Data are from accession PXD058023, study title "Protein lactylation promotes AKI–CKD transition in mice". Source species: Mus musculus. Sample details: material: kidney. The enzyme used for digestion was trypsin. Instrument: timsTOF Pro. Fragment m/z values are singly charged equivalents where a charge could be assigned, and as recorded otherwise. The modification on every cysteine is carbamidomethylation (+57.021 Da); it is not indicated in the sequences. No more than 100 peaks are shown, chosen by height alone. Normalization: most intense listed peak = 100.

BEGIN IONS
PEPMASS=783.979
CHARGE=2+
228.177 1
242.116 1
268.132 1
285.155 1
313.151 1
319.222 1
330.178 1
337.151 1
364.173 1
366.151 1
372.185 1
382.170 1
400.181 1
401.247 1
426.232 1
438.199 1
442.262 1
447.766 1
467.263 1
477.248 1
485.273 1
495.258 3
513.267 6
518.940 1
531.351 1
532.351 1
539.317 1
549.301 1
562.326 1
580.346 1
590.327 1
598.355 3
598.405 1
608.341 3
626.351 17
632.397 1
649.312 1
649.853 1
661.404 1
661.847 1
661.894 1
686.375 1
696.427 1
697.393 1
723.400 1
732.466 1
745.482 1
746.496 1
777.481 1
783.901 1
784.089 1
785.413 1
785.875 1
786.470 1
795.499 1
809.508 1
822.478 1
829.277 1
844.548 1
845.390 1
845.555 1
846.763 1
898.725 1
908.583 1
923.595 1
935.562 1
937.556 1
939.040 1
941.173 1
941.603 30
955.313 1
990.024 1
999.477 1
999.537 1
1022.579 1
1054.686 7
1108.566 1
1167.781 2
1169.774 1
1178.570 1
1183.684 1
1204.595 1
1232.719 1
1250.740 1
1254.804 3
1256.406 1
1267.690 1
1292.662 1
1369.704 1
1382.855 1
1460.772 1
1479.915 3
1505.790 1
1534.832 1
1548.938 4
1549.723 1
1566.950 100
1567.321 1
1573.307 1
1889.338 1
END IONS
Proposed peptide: SPGASLLPVLTK[hydroxyisobutyryl]AVK 35%
Neutral mass: 1565.943 Da
Assigned peaks: y4 = 531.35, y5 = 632.40, y6 = 745.48, y7 = 844.55, y8 = 941.60, y9 = 1054.69, y10 = 1167.78, y11 = 1254.80, y13 = 1382.86, y14 = 1479.92, b3 = 242.12, b4 = 313.15, b5 = 400.18, b6 = 513.27, b7 = 626.35, b8 = 723.40, b9 = 822.48, b10 = 935.56, b12 = 1250.74, y8-18 = 923.60, b5-18 = 382.17, b6-18 = 495.26, b7-18 = 608.34, b12-18 = 1232.72, a4 = 285.16, a5 = 372.19, a6 = 485.27, a7 = 598.36, precursor = 1566.95, internal-PGASL = 426.23, internal-PGASLL = 539.32, internal-PVLTK[hydroxyisobutyryl]A = 696.43